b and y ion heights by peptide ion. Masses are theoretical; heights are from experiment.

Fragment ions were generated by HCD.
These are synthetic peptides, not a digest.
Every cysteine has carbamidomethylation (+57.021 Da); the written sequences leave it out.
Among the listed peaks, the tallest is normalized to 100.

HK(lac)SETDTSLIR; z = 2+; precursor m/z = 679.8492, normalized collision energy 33
175.119	10	y1
288.203	2	y2
338.182	50	b2
401.287	1	y3
425.214	2	b3
436.193	1	b7^2
488.319	2	y4
536.251	1	b9^2
554.257	2	b4
589.367	20	y5
611.320	3	y10^2
655.305	1	b5
704.394	4	y6
770.332	4	b6
805.441	11	y7
871.379	1	b7
934.484	13	y8
958.411	2	b8
1021.516	100	y9
1071.495	2	b9
1184.579	1	b10
1221.632	42	y10

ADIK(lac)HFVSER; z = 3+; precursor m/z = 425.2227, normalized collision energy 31
175.119	58	y1
187.071	71	b2
300.155	7	b3
387.698	58	y6^2
391.194	51	y3
442.237	4	b7^2
487.756	72	y7^2
490.262	42	y4
544.298	36	y8^2
601.812	47	y9^2
637.330	100	y5
774.389	72	y6
974.505	14	y7

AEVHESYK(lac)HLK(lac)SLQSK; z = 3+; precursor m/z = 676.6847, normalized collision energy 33
147.113	69	y1
181.605	35	y3^2
201.087	100	b2
234.145	100	y2
300.155	12	b3
362.203	17	y3
437.214	32	b4
506.793	17	y8^2
562.320	59	y5
566.257	31	b5
577.267	21	b9^2
606.851	16	y9^2
633.809	21	b10^2
653.289	17	b6
731.899	55	y11^2
733.867	26	b11^2
762.436	86	y6
777.383	24	b12^2
796.420	55	y12^2
864.949	66	y13^2
875.520	90	y7
914.484	14	y14^2
1012.579	46	y8
1016.468	28	b8

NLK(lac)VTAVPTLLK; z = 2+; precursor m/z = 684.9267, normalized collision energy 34
147.113	15	y1
228.134	14	b2
260.197	9	y2
373.281	5	y3
428.250	86	b3
527.319	5	b4
571.381	100	y5
670.450	13	y6
741.487	15	y7
842.535	67	y8
941.603	52	y9
1141.719	18	y10

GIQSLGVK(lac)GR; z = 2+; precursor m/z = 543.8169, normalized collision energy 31
171.113	34	b2
175.119	37	y1
232.140	12	y2
294.677	4	y5^2
299.171	9	b3
351.219	7	y6^2
386.203	7	b4
428.250	3	b8^2
432.257	22	y3
458.764	2	y8^2
499.287	1	b5
515.306	2	y9^2
531.325	11	y4
588.346	100	y5
701.430	24	y6
788.462	66	y7
916.521	15	y8

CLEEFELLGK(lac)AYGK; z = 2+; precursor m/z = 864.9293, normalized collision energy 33
147.113	28	y1
204.134	37	y2
367.198	47	y3
438.235	63	y4
638.351	18	y5
695.372	100	y6
784.914	4	y13^2
808.456	51	y7
921.540	54	y8
1050.583	50	y9
1197.651	55	y10
1326.694	34	y11
1455.737	34	y12